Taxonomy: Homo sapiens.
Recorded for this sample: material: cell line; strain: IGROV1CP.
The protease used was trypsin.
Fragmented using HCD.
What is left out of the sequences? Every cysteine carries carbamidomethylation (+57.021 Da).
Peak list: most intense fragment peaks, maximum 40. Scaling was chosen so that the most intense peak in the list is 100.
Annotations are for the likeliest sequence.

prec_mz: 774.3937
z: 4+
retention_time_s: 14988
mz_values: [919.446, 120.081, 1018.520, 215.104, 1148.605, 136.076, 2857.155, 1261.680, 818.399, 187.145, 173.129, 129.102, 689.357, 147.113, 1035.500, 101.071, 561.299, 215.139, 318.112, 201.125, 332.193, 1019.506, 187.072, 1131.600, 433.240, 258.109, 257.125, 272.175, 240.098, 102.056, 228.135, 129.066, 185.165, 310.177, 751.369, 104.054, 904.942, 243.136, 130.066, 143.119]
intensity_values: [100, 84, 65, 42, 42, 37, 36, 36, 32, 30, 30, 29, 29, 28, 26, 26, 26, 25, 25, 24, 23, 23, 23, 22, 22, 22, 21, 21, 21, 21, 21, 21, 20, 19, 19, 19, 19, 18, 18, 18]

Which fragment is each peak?
* 147.113 = y1 +K
* 332.193 = y3 +GQ
* 433.240 = y4 +T
* 561.299 = y5 +Q
* 689.357 = y6 +Q
* 818.399 = y7 +E
* 919.446 = y8 +T
* 1018.520 = y9 +V
* 1131.600 = y10 +I
* 215.104 = b2 +[+42.0106]-AT
* 1035.500 = b9
* 1148.605 = b10 +I
* 1261.680 = b11 +I
* 129.102 = y1-H2O
* 310.177 = b3-H2O
* 173.129 = internal VT-CO
* 187.072 = internal GE
* 187.145 = internal TI-CO
* 201.125 = internal VT
* 215.139 = internal TI
* 240.098 = internal EQ-H2O
* 243.136 = internal IE
* 257.125 = internal QQ
* 258.109 = internal EQ
* 318.112 = internal MGE
* 101.071 = immonium Q
* 102.056 = immonium E
* 104.054 = immonium M

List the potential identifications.
[+42.0106]-ATIEEIAHQIIEQQMGEIVTEQQTGQK - 99%

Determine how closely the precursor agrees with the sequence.
Expected m/z 774.3895; deviation +5.4 ppm.

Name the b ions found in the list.
b2, b9, b10 and b11.

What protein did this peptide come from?
Nuclear receptor subfamily 2 group C member 1 (NR2C1, P13056), residues 2 to 28.